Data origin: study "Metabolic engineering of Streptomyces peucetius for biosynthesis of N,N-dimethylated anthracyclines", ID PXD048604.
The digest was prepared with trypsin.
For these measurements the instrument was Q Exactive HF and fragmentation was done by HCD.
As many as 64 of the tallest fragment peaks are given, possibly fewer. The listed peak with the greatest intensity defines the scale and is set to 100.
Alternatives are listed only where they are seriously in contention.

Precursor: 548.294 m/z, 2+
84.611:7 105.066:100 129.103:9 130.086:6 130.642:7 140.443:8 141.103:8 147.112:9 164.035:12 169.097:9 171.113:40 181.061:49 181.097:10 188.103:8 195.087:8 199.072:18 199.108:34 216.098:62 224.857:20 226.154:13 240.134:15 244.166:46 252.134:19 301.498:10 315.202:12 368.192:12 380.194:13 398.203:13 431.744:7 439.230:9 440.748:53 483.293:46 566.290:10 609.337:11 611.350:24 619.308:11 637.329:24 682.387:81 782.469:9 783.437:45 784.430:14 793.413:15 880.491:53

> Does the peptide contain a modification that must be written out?
Negative.

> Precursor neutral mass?
Neutral mass = 2 × (m/z − 1.00728) = 1094.573 Da.

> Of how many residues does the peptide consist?
12 residues long.

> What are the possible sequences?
{"SQPTAGAPAAPK": 0.99}

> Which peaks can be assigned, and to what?
129.103 y1-H2O; 130.086 y1-NH3; 141.103 internal AP-CO; 147.112 y1; 169.097 internal AP; 171.113 internal PT-CO; 181.097 internal PT-H2O; 188.103 a2; 199.072 b2-NH3; 199.108 internal PT; 216.098 b2; 226.154 y2-H2O; 240.134 internal APA; 244.166 y2; 315.202 y3; 398.203 internal QPTA; 431.744 y10-H2O++; 440.748 y10++; 483.293 y5; 611.350 y7; 682.387 y8; 783.437 y9; 880.491 y10

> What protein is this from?
Putative cytochrome P450 (cyp7863, Q70AS3), residues 2 to 13.

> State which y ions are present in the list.
y1, y2, y3, y5, y7, y8, y9 and y10.